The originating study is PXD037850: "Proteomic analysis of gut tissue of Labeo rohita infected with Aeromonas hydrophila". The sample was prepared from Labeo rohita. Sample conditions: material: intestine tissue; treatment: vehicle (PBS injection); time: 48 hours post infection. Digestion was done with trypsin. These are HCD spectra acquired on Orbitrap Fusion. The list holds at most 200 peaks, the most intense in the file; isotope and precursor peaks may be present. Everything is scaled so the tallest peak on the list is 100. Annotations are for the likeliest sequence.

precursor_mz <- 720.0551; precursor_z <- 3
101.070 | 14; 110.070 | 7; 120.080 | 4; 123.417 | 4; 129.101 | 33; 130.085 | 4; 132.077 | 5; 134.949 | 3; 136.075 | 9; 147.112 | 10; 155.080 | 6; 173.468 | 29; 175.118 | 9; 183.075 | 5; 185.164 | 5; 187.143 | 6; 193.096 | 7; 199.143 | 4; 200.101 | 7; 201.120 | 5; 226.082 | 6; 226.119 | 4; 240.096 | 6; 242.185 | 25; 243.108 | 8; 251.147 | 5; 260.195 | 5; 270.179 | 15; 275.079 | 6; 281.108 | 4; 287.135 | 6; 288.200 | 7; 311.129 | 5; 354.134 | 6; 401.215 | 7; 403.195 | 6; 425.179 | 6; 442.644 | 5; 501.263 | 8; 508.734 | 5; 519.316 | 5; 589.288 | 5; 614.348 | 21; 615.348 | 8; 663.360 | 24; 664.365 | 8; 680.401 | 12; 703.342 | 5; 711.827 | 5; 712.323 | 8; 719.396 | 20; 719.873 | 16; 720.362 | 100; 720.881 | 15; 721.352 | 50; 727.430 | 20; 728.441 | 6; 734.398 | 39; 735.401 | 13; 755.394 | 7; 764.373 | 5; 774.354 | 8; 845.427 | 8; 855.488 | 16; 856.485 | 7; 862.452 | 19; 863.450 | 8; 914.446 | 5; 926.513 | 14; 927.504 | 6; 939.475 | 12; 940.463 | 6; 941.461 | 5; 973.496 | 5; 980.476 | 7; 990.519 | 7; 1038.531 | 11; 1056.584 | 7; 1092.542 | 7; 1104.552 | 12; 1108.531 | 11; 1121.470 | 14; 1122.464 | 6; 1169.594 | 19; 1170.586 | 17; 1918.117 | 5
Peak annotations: 147.112 = y1+, 260.195 = y2+, 519.316 = y5+, 663.360 = y7+, 734.398 = y8+, 862.452 = y9+, 990.519 = y10+, 1104.552 = y11+, 501.263 = b5+, 614.348 = b6+, 727.430 = b7+, 855.488 = b8+, 926.513 = b9+, 129.101 = y1-H2O+, 130.085 = y1-NH3+, 242.185 = y2-H2O+, 845.427 = y9-NH3+, 973.496 = y10-NH3+, 101.070 = imm(Q), 615.348 = b6+ iso1, 664.365 = y7+ iso1, 735.401 = y8+ iso1, 856.485 = b8+ iso1, 863.450 = y9+ iso1
Hits: {"KTAAELLQAQNQQAGSSATLK": "99%"}
Mods: none
Elemental formula: C90H156N28O33
Share of listed intensity explained: 35%
Backbone bonds with an ion: 13 of 20